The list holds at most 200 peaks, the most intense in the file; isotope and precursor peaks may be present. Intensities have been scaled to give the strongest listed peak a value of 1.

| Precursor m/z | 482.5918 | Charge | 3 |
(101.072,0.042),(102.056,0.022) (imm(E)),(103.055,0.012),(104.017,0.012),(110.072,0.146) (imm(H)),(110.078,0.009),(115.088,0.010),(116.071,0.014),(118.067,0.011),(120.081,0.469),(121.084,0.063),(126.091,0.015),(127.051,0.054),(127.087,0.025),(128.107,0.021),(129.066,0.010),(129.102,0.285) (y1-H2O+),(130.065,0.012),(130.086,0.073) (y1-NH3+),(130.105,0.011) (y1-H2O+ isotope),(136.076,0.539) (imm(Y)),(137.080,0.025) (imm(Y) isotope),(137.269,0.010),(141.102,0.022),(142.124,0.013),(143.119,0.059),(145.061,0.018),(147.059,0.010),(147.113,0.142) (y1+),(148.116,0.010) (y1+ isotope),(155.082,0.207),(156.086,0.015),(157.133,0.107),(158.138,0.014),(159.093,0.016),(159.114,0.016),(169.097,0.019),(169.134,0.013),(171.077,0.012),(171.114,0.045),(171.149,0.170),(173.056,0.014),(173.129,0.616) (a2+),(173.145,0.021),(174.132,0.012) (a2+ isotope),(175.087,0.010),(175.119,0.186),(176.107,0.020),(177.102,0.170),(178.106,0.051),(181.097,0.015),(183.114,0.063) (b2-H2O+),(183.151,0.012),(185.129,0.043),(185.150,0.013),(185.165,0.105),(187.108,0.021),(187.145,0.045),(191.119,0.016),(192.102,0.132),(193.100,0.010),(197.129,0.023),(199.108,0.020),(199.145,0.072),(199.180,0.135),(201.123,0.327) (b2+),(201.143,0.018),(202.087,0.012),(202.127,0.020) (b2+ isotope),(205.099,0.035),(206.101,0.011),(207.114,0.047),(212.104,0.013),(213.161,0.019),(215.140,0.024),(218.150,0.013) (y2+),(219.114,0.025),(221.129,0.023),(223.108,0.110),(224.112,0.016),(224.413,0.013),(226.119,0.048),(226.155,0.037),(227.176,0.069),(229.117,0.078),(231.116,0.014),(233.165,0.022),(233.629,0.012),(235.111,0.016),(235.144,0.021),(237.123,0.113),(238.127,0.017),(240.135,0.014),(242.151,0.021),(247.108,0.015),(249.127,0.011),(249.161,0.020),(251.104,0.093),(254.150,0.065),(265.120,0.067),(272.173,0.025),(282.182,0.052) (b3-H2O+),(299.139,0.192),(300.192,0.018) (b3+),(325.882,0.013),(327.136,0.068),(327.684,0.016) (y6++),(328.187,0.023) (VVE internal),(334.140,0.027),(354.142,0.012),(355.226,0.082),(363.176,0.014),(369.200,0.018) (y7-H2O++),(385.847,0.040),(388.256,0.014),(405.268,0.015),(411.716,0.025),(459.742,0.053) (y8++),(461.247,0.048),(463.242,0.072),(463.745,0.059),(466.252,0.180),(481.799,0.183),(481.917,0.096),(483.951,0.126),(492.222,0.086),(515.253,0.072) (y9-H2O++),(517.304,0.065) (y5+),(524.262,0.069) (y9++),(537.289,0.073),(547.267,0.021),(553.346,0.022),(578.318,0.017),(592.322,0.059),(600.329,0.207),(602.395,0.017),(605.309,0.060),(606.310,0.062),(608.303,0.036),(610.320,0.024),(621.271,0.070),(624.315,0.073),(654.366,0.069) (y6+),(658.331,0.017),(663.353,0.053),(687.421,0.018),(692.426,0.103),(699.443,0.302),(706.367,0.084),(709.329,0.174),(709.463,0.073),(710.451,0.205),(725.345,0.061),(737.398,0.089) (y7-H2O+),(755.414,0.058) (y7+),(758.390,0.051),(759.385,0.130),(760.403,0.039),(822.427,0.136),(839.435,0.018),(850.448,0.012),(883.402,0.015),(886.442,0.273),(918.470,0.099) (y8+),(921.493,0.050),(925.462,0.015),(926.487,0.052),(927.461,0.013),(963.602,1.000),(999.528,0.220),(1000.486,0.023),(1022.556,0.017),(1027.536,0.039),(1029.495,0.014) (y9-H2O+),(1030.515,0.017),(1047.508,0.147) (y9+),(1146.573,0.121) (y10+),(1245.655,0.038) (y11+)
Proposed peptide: SLVVEYTHGELAK (almost certain)
Modifications: none
Formula: C65H104N16O21
Precursor error: -1.8 ppm
Backbone bonds with an ion: 9 of 12
Protein match: Uncharacterized protein (SMACR_00159, A0A8S8ZG49)
Location: 90-102
Species: Sordaria macrospora
Measured neutral mass: 1444.754 Da

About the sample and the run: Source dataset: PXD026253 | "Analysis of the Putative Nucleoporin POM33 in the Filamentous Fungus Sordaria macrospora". Biological source: Sordaria macrospora. Conditions of this sample: material: mycelium; medium: biomalt maize medium (BMM), liquid; time: 3 days growth; extract: anti-TagRFP-T pulldown, in-gel tryptic digest. The digestion used trypsin. The instrument was Q Exactive HF. These are deconvoluted peaks, so an ion of higher charge, the precursor included, can appear at its 1+ m/z.